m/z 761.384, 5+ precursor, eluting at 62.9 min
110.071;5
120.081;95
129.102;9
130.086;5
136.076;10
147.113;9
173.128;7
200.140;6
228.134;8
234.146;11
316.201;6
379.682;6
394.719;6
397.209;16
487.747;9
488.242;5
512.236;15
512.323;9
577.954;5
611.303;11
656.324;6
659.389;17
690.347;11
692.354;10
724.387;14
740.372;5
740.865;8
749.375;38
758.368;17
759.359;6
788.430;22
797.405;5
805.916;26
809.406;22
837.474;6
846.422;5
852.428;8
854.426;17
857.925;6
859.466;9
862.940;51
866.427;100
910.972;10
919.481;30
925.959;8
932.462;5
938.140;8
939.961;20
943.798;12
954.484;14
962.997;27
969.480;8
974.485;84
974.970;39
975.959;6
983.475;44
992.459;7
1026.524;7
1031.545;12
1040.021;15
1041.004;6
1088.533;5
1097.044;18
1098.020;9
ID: LRELFEADPERFNNFSLNLNTNHGHILVDYSK (prob. 99%)
PTMs: none | Calculated mass: 3801.8863 Da | Intensity explained: 86% | Cleavages seen: 22 of 31 | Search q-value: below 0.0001 | Neutral mass: 3801.884 Da | Order not shown by the fragments: L1-L4, P9-N13, T21-H23
Ion assignments:
866.427: b14 2+
120.081: F immonium
974.485: b8
862.940: y15 2+
983.475: b16 2+
974.970: b16-NH3 2+
749.375: y13 2+
919.481: y16 2+
962.997: y17 2+
805.916: y14 2+
809.406: b13 2+
788.430: b6
939.961: b15 2+
1097.044: b18 2+
659.389: b5
854.426: y15-NH3 2+
397.209: y3
512.236: y4
1040.021: b17 2+
954.484: y17-NH3 2+
724.387: y6
1031.545: y9
943.798: b24 3+
234.146: y2
611.303: y5
136.076: Y immonium
692.354: y12 2+
910.972: y16-NH3 2+
487.747: b8 2+
512.323: b4
129.102: y1-H2O
147.113: y1
859.466: b7
228.134: internal LN
740.865: y13-NH3 2+
200.140: internal LN-CO
837.474: y7
394.719: b6 2+
740.372: y13-H2O 2+
797.405: y14-NH3 2+
577.954: b14 3+
130.086: y1-NH3
1088.533: b18-NH3 2+
110.071: H immonium

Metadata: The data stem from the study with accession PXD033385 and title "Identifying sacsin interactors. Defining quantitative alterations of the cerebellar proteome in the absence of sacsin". The study covers Homo sapiens and Mus musculus. Proteolytic enzyme: trypsin. For these spectra the fragmentation method was HCD.